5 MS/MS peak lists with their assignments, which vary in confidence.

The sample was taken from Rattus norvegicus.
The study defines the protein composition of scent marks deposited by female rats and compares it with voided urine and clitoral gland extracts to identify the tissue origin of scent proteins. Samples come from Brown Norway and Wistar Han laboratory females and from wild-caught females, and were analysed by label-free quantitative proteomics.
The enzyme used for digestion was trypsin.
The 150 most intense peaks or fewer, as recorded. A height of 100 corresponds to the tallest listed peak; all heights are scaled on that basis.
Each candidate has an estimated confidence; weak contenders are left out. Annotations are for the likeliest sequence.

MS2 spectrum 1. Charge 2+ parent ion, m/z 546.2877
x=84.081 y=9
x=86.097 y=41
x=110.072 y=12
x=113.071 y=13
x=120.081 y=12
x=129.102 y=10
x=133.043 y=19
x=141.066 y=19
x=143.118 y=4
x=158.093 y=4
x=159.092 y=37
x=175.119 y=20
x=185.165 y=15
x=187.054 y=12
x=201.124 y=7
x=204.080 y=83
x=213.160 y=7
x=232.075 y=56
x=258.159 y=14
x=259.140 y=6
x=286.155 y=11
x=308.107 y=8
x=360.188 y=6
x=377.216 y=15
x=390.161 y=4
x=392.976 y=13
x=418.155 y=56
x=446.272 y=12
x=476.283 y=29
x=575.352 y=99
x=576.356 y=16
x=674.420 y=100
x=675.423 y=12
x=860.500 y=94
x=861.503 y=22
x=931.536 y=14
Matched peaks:
133.043: a1
158.093: y1-NH3
159.092: W immonium
175.119: y1
201.124: internal-VT
204.080: a2
232.075: b2
258.159: y2-H2O
259.140: y2-NH3
286.155: internal-WV
360.188: y3-NH3
377.216: y3
390.161: a3
418.155: b3
476.283: y4
575.352: y5
576.356: y5 isotope
674.420: y6
675.423: y6 isotope
860.500: y7
861.503: y7 isotope
931.536: y8
Possible sequences:
- C[+57.0215]AWVVVTTR - 0.99
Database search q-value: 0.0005
Measured neutral mass: 1090.561 Da
Specificity: one end was not made by the enzyme

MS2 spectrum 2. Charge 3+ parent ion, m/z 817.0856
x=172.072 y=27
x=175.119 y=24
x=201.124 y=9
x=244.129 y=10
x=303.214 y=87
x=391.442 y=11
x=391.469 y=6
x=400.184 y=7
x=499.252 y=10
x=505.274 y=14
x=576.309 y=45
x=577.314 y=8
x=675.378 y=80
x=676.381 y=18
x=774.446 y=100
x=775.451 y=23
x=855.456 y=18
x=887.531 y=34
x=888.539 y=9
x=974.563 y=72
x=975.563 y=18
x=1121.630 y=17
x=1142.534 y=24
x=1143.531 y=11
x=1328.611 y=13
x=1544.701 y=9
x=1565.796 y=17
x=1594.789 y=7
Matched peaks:
172.072: b2
175.119: y1
201.124: internal-SI
244.129: internal-DK
303.214: y2
400.184: b4
499.252: b5
505.274: y4
576.309: y5
577.314: y5 isotope
675.378: y6
676.381: y6 isotope
774.446: y7
775.451: y7 isotope
855.456: b8
887.531: y8
888.539: y8 isotope
974.563: y9
975.563: y9 isotope
1121.630: y10
1142.534: b11
1143.531: b11 isotope
1328.611: b12
1544.701: b14-H2O
1594.789: y14
Possible sequences:
- GNLDVDKLN[+0.9840]GDWFSIVVASDKR - 0.95
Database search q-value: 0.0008
Measured neutral mass: 2448.235 Da

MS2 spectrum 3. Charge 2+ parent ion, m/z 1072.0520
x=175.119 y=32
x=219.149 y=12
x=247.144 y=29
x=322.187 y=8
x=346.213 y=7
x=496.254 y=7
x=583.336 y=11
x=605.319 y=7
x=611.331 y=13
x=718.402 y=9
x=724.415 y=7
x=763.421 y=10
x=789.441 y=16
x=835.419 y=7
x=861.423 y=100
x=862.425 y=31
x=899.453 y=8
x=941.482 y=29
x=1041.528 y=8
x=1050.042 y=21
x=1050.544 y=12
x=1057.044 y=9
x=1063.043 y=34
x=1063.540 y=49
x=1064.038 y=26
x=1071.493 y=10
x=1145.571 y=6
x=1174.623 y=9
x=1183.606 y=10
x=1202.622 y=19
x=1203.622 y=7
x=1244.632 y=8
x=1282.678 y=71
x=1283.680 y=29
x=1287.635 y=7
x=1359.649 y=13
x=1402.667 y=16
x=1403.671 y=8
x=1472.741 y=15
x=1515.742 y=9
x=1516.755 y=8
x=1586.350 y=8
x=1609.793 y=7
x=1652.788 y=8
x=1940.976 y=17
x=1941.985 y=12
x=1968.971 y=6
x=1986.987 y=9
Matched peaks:
175.119: y1
219.149: a2
247.144: b2
322.187: y2
346.213: b3
583.336: a5
611.331: b5
724.415: b6
835.419: y14++
861.423: b7
862.425: b7 isotope
899.453: y15++
941.482: y8
1063.043: precursor-H2O++
1063.540: precursor-NH3++
1064.038: precursor-NH3++ isotope
1174.623: a10
1183.606: y10
1202.622: b10
1203.622: b10 isotope
1282.678: y11
1283.680: y11 isotope
1402.667: y12-NH3
1403.671: y12-NH3 isotope
1515.742: y13-NH3
1516.755: y13-NH3 isotope
1940.976: a17
1941.985: a17 isotope
1968.971: b17
Possible sequences:
- VFVQHIDVLENSLGFTFR + a sodium ion in place of a proton (+21.982 Da) (site open) - 0.90
Measured neutral mass: 2142.089 Da

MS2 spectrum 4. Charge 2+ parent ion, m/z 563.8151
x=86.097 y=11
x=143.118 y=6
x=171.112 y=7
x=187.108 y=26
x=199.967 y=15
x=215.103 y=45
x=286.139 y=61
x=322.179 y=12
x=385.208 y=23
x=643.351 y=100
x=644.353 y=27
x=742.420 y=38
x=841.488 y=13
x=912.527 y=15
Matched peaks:
86.097: L/I immonium
143.118: internal-VA-CO
171.112: internal-VA
187.108: a2
215.103: b2
286.139: b3
322.179: y6++
385.208: b4
643.351: y6
644.353: y6 isotope
742.420: y7
841.488: y8
912.527: y9
Possible sequences:
- DVAVVPISGNR - 0.90
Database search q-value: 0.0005
Measured neutral mass: 1125.616 Da
Specificity: one end was not made by the enzyme

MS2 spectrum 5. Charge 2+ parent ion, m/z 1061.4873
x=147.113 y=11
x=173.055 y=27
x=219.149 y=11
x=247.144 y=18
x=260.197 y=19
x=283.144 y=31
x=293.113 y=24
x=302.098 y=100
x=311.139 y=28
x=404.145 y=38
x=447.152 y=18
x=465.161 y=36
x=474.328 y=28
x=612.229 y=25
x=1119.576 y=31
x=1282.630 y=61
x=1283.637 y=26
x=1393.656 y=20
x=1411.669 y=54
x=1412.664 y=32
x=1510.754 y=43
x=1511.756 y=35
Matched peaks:
147.113: y1
173.055: b2
219.149: internal-FV-CO
247.144: internal-FV
260.197: y2
283.144: internal-YF-CO
293.113: internal-EY
302.098: b3
311.139: internal-YF
447.152: b4-H2O
465.161: b4
474.328: y4
612.229: b5
1119.576: y10
1282.630: y11
1283.637: y11 isotope
1393.656: y12-H2O
1411.669: y12
1412.664: y12 isotope
Possible sequences:
- DGEYFVEYD[-18.0106]GENTFTILK - 0.50
- DGEYFVEYDGENT[-18.0106]FTILK - 0.15
- DGEYFVEYDGE[-18.0106]NTFTILK - 0.15
The fragments leave the site open.
Measured neutral mass: 2120.960 Da